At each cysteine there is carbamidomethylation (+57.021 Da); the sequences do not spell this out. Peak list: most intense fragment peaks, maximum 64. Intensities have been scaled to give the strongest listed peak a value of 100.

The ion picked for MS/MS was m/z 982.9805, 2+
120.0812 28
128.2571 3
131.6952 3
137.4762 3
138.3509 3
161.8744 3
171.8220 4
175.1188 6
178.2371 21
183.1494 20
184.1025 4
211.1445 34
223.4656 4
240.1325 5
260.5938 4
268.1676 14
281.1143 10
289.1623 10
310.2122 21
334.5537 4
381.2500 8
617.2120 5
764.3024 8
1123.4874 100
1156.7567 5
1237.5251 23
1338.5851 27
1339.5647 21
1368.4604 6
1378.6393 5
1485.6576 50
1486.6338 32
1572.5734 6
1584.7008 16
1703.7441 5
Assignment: VAPLVFTNPVYNMDDNR
How sure: 0.99
Modified residues: none
Formula: C87H133N23O27S
Error: +0.1 ppm
Measured neutral mass: 1963.946 Da
Annotated peaks:
immonium F	120.0812
y1	175.1188
PL-28 internal	183.1494
PL internal	211.1445
b3	268.1676
y2	289.1623
PLV internal	310.2122
b4	381.2500
y6	764.3024
y9	1123.4874
y10	1237.5251
y11	1338.5851
y12	1485.6576
y13	1584.7008

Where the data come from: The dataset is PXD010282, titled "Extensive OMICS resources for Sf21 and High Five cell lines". Organisms in this study: Spodoptera frugiperda and Trichoplusia ni. Conditions of this sample: strain: High Five; material: cells; extract: tryptic peptides, high pH reversed-phase prefractionated; method: MaxQuant Andromeda peak list, HCD FTMS. Protease: trypsin. Peaks come from MaxQuant's processed lists, in which most multiply charged fragments are given as 1+.